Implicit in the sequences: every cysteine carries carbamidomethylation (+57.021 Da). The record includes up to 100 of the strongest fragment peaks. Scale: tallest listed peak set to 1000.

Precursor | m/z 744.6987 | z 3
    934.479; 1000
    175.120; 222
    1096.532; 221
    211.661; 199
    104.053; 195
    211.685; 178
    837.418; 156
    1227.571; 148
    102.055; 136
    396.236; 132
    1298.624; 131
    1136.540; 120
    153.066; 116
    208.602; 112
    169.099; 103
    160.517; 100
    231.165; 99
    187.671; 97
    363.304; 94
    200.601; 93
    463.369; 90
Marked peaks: 175.120 (y1 +R), 837.418 (y8), 934.479 (y9 +P), 1136.540 (y11 +MA), 396.236 (b4), 1096.532 (b12), 1227.571 (b13 +M), 1298.624 (b14 +A), 169.099 (internal-AP), 102.055 (E immonium), 104.053 (M immonium)
Sequence: RAPAPAASGSTEMAPGGGYTVQR
Conf.: probable
Precursor error: -0.5 ppm; Backbone bonds with an ion: 6 of 22; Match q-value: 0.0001; Protein: Pilus assembly protein FimV (fimV, Q0K8H2); Residues: 211-233; Species: Cupriavidus necator; Measured neutral mass: 2231.074 Da

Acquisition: The sample derives from Cupriavidus necator H16. Sample conditions: strain: Re2058/pCB113 (derived from H16); material: promoter pull-down eluate from crude protein extract; medium: mineral salts medium with canola oil and urea; treatment: promoter DNA pull-down. Cleavage enzyme: trypsin. Run on Q Exactive HF. Where isotope peaks gave a fragment's charge, it was converted to its singly charged m/z.